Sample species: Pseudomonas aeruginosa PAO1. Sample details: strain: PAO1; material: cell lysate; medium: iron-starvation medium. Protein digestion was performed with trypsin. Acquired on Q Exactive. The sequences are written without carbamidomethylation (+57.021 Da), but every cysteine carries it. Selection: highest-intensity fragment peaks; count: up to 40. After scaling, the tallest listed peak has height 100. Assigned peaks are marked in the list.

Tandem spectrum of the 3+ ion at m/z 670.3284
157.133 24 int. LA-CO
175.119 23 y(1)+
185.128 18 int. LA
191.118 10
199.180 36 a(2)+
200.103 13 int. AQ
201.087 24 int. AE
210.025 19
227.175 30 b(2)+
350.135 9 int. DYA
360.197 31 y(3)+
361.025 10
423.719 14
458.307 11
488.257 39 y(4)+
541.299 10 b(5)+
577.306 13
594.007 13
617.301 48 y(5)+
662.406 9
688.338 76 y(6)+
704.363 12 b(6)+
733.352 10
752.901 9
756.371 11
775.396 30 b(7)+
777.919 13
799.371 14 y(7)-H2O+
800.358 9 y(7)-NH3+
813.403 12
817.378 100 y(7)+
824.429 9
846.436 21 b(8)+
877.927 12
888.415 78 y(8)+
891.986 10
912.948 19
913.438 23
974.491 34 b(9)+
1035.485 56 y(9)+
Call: LLAQDYAAQFAEAEQGQR [99%]
Mods: none
Molecular formula: C87H133N25O30
Precursor mass error: -0.8 ppm
Explained intensity: 76%
Organism: Pseudomonas aeruginosa
Residues the ladder does not order: A3-D5, G16-Q17